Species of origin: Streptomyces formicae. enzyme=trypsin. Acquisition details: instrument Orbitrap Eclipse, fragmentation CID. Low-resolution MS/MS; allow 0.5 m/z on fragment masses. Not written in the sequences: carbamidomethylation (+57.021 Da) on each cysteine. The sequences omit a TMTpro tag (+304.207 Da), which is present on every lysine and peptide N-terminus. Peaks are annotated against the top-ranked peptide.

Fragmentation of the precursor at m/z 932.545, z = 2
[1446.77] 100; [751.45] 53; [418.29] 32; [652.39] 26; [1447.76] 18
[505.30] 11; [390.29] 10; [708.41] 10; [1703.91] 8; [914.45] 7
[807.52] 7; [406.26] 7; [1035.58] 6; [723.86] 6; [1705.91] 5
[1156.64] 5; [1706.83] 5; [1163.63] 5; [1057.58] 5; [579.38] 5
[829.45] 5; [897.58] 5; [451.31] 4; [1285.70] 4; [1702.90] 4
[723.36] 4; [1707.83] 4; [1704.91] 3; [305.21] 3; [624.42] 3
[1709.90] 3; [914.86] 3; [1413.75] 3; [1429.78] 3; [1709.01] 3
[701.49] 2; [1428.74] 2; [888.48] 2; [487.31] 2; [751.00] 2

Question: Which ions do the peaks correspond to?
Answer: 1446.77 -> y9, 418.29 -> b1, 1447.76 -> y9 isotope, 390.29 -> a1, 708.41 -> y3, 807.52 -> y4, 1035.58 -> y6, 723.86 -> y9^2+, 1156.64 -> b7, 1163.63 -> y7, 1057.58 -> b6, 579.38 -> y2, 829.45 -> b4, 451.31 -> y1, 1285.70 -> b8, 1413.75 -> b9, 1429.78 -> y9-NH3, 701.49 -> b3, 1428.74 -> y9-H2O, 487.31 -> a2

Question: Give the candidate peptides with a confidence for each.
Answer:
  IPWQVEVEQK | 99%

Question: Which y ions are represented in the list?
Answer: y1, y2, y3, y4, y6, y7 and y9.

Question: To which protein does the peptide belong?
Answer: Glutamine synthetase (KY5_2206, A0A291Q710), residues 298 to 307.

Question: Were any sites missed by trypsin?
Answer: None were missed.

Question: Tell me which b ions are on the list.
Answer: b1, b3, b4, b6, b7, b8 and b9.